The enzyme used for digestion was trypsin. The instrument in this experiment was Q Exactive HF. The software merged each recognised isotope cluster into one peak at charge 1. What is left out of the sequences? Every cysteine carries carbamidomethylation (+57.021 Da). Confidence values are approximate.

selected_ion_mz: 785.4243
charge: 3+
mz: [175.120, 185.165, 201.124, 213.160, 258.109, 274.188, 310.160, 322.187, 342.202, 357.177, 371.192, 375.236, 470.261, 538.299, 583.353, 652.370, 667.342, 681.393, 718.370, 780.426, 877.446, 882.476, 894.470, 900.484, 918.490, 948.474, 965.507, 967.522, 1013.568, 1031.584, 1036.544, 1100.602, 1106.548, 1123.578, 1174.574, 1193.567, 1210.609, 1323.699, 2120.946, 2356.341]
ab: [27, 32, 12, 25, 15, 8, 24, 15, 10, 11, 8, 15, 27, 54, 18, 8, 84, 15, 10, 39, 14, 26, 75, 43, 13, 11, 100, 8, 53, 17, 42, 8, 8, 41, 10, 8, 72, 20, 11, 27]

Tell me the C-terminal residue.
Arginine, i.e. R.

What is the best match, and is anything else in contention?
1) IVEQIFTSILSSAANIEYTVR	near certain

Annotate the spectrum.
965.507 -> y_8, 667.342 -> y_5, 894.470 -> y_7, 1210.609 -> y_11, 538.299 -> y_4, 1013.568 -> b_9-H2O, 900.484 -> b_8-H2O, 1036.544 -> y_9, 1123.578 -> y_10, 780.426 -> y_6, 185.165 -> a_2, 175.120 -> y_1, 470.261 -> b_4, 213.160 -> b_2, 1323.699 -> y_12, 1031.584 -> b_9, 258.109 -> int(EQ), 375.236 -> y_3, 877.446 -> y_7-NH3, 918.490 -> b_8, 201.124 -> int(SI), 948.474 -> y_8-NH3, 357.177 -> int(VEQ), 342.202 -> b_3, 371.192 -> int(EQI), 1106.548 -> y_10-NH3, 274.188 -> y_2

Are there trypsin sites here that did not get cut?
It has none.

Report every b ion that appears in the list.
b2, b3, b4, b8 and b9.

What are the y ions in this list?
y1, y2, y3, y4, y5, y6, y7, y8, y9, y10, y11 and y12.

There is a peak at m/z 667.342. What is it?
For m/z 667.342, the assignment is y_5: the last 5 residues (EYTVR), charge 1+.